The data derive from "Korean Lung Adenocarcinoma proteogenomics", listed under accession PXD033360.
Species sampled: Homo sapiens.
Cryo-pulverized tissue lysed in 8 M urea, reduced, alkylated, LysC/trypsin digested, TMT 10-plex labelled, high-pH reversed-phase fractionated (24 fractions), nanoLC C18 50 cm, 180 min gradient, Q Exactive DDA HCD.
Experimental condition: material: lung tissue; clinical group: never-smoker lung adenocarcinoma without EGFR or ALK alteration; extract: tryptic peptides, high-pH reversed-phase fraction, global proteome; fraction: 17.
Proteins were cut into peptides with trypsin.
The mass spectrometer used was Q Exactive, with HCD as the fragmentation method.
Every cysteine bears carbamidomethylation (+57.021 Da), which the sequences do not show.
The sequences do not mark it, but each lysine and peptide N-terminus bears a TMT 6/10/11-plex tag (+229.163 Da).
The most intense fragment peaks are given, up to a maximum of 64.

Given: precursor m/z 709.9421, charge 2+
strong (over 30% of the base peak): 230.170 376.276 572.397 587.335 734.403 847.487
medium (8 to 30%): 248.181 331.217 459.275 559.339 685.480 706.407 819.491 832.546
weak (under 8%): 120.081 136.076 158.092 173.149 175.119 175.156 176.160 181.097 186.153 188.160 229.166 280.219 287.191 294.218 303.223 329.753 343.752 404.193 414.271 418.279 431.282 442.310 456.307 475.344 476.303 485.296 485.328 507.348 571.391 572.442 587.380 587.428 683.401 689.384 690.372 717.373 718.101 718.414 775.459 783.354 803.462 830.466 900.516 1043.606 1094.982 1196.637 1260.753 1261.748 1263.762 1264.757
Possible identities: {"TQQFIPVK": "99%"}
Modified residues: only the fixed ones
Theoretical neutral mass: 1417.8699 Da
Error: -0.2 ppm
Matched intensity: 75%
Backbone bonds with an ion: 7 of 7
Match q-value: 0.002
Precursor neutral mass: 1417.870 Da
Residues whose order the peaks leave open: none
Fragment matches: {"120.081": "imm(F)", "230.170": "cleaved tag", "303.223": "a1", "331.217": "b1", "376.276": "y1", "404.193": "QQF internal", "431.282": "a2", "459.275": "b2", "475.344": "y2", "559.339": "a3", "572.397": "y3", "587.335": "b3", "685.480": "y4", "706.407": "a4", "717.373": "b4-NH3", "734.403": "b4", "819.491": "a5", "830.466": "b5-NH3", "832.546": "y5", "847.487": "b5", "1043.606": "b7"}